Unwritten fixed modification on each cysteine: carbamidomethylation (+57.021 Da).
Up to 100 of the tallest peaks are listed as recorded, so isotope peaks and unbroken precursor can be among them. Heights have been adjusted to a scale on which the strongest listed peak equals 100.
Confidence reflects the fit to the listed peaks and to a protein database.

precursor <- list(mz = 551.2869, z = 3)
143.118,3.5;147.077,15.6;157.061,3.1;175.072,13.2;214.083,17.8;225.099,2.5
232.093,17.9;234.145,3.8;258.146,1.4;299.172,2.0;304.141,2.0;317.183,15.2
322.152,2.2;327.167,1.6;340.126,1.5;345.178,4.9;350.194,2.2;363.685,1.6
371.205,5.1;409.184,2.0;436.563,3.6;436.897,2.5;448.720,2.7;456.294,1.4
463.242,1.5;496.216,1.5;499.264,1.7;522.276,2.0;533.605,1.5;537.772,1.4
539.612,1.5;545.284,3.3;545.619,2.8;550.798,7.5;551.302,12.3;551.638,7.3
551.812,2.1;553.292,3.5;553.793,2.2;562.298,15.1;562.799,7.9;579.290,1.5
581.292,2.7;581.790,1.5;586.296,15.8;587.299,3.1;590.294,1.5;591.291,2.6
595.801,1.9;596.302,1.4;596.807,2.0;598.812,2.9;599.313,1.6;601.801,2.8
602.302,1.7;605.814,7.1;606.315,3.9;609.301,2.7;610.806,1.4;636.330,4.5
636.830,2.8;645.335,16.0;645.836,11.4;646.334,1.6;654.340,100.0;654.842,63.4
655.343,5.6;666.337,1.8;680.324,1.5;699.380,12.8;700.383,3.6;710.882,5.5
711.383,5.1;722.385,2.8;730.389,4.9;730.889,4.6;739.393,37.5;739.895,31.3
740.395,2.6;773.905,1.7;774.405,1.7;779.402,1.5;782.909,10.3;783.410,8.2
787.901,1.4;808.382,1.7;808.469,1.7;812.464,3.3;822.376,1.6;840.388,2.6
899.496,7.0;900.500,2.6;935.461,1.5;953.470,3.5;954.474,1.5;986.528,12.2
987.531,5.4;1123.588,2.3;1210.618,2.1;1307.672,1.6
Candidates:
* SSGLPSHSSIISQHSK, 0.99
Theoretical neutral mass: 1650.8325 Da
Mass error: +3.8 ppm
Explained intensity: 85%
Backbone bonds with an ion: 14 of 15
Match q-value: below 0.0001
Protein: 28S ribosomal protein S36, mitochondrial (Kgd4, A0A8C2MFV4)
Annotated peaks:
a2	147.077
b2-H2O	157.061
b2	175.072
b3-H2O	214.083
internal SH	225.099
b3	232.093
y2	234.145
internal SGL	258.146
internal PSH-H2O	304.141
a4	317.183
internal PSH	322.152
b4-H2O	327.167
b4	345.178
y6++	350.194
y3	371.205
internal PSHS	409.184
internal PSHSS	496.216
y4	499.264
y15+++	522.276
parent-H2O+++	545.284
parent-H2O+++ 13C	545.619
y10-H2O++	553.292
y10-H2O++ 13C	553.793
y10++	562.298
y10++ 13C	562.799
y5	586.296
y5 13C	587.299
y11-H2O++	596.807
y11++	605.814
y11++ 13C	606.315
internal PSHSSI	609.301
y12-H2O++	645.335
y12-H2O++ 13C	645.836
y12-H2O++ 13C2	646.334
y12++	654.340
y12++ 13C	654.842
y12++ 13C2	655.343
y6	699.380
y6 13C	700.383
y13++	710.882
y13++ 13C	711.383
y14-H2O++	730.389
y14-H2O++ 13C	730.889
y14++	739.393
y14++ 13C	739.895
y14++ 13C2	740.395
y15-H2O++	773.905
y15-H2O++ 13C	774.405
y15++	782.909
y15++ 13C	783.410
y7	812.464
b9-H2O	822.376
b9	840.388
y8	899.496
y8 13C	900.500
b10-H2O	935.461
b10	953.470
b10 13C	954.474
y9	986.528
y9 13C	987.531
y10	1123.588
y11	1210.618
y12	1307.672

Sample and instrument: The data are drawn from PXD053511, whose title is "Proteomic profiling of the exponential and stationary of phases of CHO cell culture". This one is from Cricetulus griseus. Cells treated briefly with cycloheximide, pelleted, RIPA lysis with sonication, semi-automated SP3 tryptic digestion; nano-LC C18 (50 cm PepMap) 140 min gradient, Orbitrap Eclipse positive-mode DDA with HCD, Orbitrap MS2. The enzyme used for digestion was trypsin. Fragmentation by HCD; spectra measured on Orbitrap Eclipse.